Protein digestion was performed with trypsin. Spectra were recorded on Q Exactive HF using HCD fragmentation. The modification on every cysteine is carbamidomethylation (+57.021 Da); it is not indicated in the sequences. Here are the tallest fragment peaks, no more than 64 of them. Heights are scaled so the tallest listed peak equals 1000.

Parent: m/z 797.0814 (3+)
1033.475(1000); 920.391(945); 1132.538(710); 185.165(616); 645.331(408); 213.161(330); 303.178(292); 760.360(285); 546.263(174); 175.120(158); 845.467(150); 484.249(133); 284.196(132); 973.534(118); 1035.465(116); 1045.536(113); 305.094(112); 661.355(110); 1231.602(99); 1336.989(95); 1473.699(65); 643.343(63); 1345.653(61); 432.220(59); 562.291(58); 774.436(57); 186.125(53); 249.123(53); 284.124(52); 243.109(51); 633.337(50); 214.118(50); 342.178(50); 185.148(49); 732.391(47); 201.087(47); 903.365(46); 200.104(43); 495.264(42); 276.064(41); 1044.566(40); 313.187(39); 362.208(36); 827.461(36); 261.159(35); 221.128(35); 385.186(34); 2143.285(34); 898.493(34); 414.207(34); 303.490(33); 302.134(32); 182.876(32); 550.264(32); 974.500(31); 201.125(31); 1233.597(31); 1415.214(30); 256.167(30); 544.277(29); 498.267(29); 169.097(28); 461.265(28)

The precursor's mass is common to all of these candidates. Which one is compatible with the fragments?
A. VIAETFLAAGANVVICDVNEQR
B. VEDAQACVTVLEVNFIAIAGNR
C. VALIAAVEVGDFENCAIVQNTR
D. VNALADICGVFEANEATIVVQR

A: VIAETFLAAGANVVICDVNEQR.

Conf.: 0.99
Annotated peaks: y1 at 175.12; a2 at 185.17; int NV-CO at 186.13; int AAG at 200.10; int AE at 201.09; b2 at 213.16; int NV at 214.12; int TF-CO at 221.13; int GAN at 243.11; int TF at 249.12; int LAA at 256.17; int FL at 261.16; int CD at 276.06; int AET-H2O at 284.12; b3 at 284.20; int AET at 302.13; y2 at 303.18; int NVV at 313.19; int GANV at 342.18; int TFL at 362.21; y3-H2O at 414.21; y3 at 432.22; y4 at 546.26; b6-H2O at 643.34; y5 at 645.33; b6 at 661.36; y6 at 760.36; b7 at 774.44; b8-H2O at 827.46; b8 at 845.47; b9-H2O at 898.49; y7-NH3 at 903.37; y7 at 920.39; b10 at 973.53; y8 at 1033.48; b11 at 1044.57; y9 at 1132.54; y10 at 1231.60; y11 at 1345.65; y13 at 1473.70